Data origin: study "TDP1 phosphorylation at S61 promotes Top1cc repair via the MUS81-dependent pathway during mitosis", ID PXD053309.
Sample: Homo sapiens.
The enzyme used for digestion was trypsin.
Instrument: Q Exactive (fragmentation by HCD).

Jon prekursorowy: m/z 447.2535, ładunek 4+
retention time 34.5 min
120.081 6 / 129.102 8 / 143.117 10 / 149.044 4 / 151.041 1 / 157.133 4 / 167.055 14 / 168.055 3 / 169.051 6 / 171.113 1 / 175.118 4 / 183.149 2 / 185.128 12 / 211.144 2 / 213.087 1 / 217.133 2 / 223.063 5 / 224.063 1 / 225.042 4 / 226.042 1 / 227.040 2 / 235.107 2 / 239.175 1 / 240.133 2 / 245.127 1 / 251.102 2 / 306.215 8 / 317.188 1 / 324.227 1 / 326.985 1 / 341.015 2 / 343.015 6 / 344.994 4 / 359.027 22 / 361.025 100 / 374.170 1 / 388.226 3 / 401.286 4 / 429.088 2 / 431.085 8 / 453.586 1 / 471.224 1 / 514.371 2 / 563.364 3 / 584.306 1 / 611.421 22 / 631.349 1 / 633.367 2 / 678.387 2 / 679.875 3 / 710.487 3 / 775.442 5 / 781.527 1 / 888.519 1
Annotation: [(175.118, "y1"), (563.364, "y4"), (678.387, "y5"), (775.442, "y6"), (388.226, "y6^2"), (888.519, "y7"), (631.349, "y10^2"), (679.875, "y11^2"), (453.586, "y11^3"), (171.113, "b2"), (143.117, "a2"), (120.081, "F immonium")]
Potential peptides:
1. GIEKPPFELPDFIKR 90%
Mods: none
Molecular formula: C85H132N20O22
Intensity explained: 13%
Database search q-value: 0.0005
From protein: Splicing factor 3B subunit 2 (SF3B2, Q13435)
Location: 516-530
Observed mass: 1784.985 Da